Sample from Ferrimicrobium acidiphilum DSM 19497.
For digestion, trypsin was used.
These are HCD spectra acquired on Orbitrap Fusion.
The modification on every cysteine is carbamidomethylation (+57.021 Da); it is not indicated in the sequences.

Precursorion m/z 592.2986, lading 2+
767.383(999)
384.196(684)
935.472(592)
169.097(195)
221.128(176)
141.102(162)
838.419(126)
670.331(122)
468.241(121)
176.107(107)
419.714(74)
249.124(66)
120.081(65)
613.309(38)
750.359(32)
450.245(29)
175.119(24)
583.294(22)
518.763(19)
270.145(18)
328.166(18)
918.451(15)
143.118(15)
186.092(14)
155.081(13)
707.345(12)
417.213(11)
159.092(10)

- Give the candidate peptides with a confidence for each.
  FTPAPGYFQR (0.99)

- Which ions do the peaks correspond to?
  120.081 F immonium, 141.102 int. PA-CO, 155.081 int. PG, 169.097 int. PA, 175.119 y1, 221.128 a2, 249.124 b2, 270.145 int. TPA, 328.166 b3-H2O, 384.196 y6++, 417.213 b4, 419.714 y7++, 450.245 y3, 468.241 y8++, 518.763 y9++, 583.294 precursor-H2O++, 613.309 y4, 670.331 y5, 750.359 y6-NH3, 767.383 y6, 838.419 y7, 918.451 y8-NH3, 935.472 y8